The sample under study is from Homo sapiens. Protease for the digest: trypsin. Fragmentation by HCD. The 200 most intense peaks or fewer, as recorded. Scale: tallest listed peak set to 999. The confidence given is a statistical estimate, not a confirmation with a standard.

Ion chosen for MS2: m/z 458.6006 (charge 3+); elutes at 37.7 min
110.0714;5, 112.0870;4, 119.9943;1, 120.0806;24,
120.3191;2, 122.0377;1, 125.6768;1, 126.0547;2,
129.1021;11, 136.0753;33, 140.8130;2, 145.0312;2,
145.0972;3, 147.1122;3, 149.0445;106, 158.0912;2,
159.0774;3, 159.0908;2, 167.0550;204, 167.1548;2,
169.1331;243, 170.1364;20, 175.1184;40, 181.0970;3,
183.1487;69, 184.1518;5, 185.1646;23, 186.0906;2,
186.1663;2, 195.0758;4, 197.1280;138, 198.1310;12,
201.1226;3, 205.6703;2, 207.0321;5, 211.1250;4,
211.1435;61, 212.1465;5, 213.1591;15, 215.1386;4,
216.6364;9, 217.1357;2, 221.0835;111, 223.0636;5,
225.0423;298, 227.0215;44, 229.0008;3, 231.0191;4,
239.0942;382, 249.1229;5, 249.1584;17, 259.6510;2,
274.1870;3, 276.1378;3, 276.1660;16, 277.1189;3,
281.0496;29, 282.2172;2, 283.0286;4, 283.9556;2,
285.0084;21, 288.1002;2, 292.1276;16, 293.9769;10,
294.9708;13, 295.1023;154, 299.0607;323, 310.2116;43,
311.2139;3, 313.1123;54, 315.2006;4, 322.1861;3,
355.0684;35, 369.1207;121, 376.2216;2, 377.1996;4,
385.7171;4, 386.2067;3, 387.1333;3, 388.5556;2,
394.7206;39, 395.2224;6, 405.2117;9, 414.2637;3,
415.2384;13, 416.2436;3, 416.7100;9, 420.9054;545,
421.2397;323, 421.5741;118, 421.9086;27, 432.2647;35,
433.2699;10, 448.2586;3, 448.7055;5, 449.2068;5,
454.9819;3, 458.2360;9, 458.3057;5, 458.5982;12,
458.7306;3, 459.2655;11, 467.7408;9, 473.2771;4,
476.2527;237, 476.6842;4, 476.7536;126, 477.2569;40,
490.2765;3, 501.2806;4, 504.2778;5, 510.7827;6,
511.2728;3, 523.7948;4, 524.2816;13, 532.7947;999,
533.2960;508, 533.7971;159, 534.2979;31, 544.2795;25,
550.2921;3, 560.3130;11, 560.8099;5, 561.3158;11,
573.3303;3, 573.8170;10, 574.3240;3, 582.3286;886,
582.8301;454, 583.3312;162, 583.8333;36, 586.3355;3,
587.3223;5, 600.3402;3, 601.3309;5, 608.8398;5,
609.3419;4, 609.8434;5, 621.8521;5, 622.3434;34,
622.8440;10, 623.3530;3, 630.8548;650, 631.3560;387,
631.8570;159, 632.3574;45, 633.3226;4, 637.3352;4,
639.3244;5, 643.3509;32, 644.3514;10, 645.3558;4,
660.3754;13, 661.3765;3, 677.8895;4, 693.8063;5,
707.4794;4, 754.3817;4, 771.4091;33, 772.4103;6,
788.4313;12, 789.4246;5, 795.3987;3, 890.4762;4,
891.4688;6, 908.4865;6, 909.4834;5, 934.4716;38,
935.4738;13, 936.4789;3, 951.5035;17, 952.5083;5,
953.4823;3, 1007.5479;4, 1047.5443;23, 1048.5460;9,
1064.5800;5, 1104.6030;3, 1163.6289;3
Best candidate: LPVLYQVERTR
Reliability: very high, 99%
Modified residues: none; Error: -2.0 ppm; Backbone bonds with an ion: 9 of 10; Order not fixed by the main ion series: V7-E8
Matched peaks: R-NH3 immonium = 112.0870, Y immonium = 136.0753, y1-NH3 = 158.0912, PV-CO internal = 169.1331, PV-CO internal 13C = 170.1364, y1 = 175.1184, a2 = 183.1487, a2 13C = 184.1518, VL-CO internal = 185.1646, VL-CO internal 13C = 186.1663, PV internal = 197.1280, PV internal 13C = 198.1310, b2 = 211.1435, b2 13C = 212.1465, VL internal = 213.1591, y3++ = 216.6364, y3++ 13C = 217.1357, y2 = 276.1660, a3 = 282.2172, YQ internal = 292.1276, b3 = 310.2116, b3 13C = 311.2139, VLY internal = 376.2216, y6-H2O++ = 385.7171, y6-NH3++ = 386.2067, y9+++ = 388.5556, y6++ = 394.7206, y6++ 13C = 395.2224, LYQ internal = 405.2117, y3-NH3 = 415.2384, y3-NH3 13C = 416.2436, y10+++ = 420.9054, y10+++ 13C = 421.2397, y10+++ 13C2 = 421.5741, y10+++ 13C3 = 421.9086, y3 = 432.2647, y3 13C = 433.2699, parent+++ = 458.5982, y7-NH3++ = 467.7408, PVLY internal = 473.2771, y7++ = 476.2527, y7++ 13C = 476.7536, y7++ 13C2 = 477.2569, VLYQ internal = 504.2778, y8-H2O++ = 523.7948, y8-NH3++ = 524.2816, y8++ = 532.7947, y8++ 13C = 533.2960, y8++ 13C2 = 533.7971, y8++ 13C3 = 534.2979, y4-NH3 = 544.2795, y9-NH3++ = 573.8170, y9-NH3++ 13C = 574.3240, y9++ = 582.3286, y9++ 13C = 582.8301, y9++ 13C2 = 583.3312, y9++ 13C3 = 583.8333, b10++ = 600.3402, PVLYQ internal = 601.3309, y10-H2O++ = 621.8521, y10-NH3++ = 622.3434, y10-NH3++ 13C = 622.8440, y10++ = 630.8548, y10++ 13C = 631.3560, y10++ 13C2 = 631.8570, y10++ 13C3 = 632.3574, y5-NH3 = 643.3509, y5-NH3 13C = 644.3514, y5-NH3 13C2 = 645.3558, y5 = 660.3754, y5 13C = 661.3765, y6-NH3 = 771.4091, y6-NH3 13C = 772.4103, y6 = 788.4313, y7-NH3 = 934.4716, y7-NH3 13C = 935.4738, y7-NH3 13C2 = 936.4789, y7 = 951.5035, y7 13C = 952.5083, y8 = 1064.5800